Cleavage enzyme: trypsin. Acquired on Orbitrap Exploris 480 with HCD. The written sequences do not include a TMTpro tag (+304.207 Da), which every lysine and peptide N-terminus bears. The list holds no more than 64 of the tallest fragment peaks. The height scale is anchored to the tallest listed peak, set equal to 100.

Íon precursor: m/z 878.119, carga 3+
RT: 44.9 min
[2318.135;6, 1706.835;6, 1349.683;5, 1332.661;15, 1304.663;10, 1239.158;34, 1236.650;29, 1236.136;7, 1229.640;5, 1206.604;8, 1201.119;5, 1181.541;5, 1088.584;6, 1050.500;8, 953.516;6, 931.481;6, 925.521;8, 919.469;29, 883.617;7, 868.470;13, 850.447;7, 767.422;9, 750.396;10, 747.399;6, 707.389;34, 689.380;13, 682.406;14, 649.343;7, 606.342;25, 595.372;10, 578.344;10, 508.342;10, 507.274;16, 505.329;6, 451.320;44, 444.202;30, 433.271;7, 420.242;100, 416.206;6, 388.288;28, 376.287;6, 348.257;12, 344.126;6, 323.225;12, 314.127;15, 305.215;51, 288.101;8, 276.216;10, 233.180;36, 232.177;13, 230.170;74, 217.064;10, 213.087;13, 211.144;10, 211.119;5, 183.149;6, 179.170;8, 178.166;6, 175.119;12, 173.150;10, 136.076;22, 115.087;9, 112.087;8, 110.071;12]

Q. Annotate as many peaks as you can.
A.
- 136.076: Y immonium
- 305.215: whole tag
- 344.126: internal PDM
- 420.242: b(1)
- 451.320: y(1)
- 507.274: b(2)
- 578.344: a(3)
- 606.342: b(3)
- 689.380: b(4)-H2O
- 707.389: b(4)
- 883.617: y(2)
- 919.469: b(6)
- 1050.500: b(7)
- 1181.541: b(8)

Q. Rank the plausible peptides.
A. N[+0.9840]SVTPDMMEEM[+15.9949]YKK, 85%; or N[+0.9840]SVTPDMM[+15.9949]EEMYKK, 10%
The fragments leave the site open.

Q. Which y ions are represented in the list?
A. y1 and y2.

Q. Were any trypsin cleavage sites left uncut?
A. Yes: after K13 (1 in all).